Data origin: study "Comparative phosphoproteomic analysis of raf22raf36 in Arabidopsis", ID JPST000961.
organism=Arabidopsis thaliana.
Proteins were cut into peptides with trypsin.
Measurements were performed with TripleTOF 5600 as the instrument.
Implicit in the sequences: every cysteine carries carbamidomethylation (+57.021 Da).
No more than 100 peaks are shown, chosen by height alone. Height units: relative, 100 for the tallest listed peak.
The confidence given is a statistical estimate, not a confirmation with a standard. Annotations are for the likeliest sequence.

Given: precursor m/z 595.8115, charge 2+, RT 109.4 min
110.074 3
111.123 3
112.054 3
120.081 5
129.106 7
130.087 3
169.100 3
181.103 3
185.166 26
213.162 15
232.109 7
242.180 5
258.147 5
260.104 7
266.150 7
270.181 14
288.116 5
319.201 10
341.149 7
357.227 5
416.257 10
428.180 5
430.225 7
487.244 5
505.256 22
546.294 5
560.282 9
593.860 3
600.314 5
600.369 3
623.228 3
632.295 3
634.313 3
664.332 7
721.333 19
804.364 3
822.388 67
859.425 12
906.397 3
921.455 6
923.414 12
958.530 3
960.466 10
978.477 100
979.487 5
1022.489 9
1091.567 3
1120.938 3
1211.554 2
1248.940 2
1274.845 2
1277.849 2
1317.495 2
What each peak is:
y1-NH3: 130.087
a2: 185.166
b2: 213.162
int. GVT: 258.147
b3: 270.181
y3: 319.201
y4-H2O: 430.225
y5-H2O: 487.244
y5: 505.256
y11 2+: 546.294
y6: 634.313
y7: 721.333
y8-H2O: 804.364
y8: 822.388
y9: 921.455
y10-H2O: 960.466
y10: 978.477
y10 iso1: 979.487
y11: 1091.567
Ranked matches:
1. VIGVTSEGETAK: good
Chemical formula: C50H87N13O20
Mass error: -8.9 ppm
Explained intensity: 66%
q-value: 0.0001
Protein match: Guanosine nucleotide diphosphate dissociation inhibitor 2 (GDI2, O24653)
Location: 266-277
Measured neutral mass: 1189.608 Da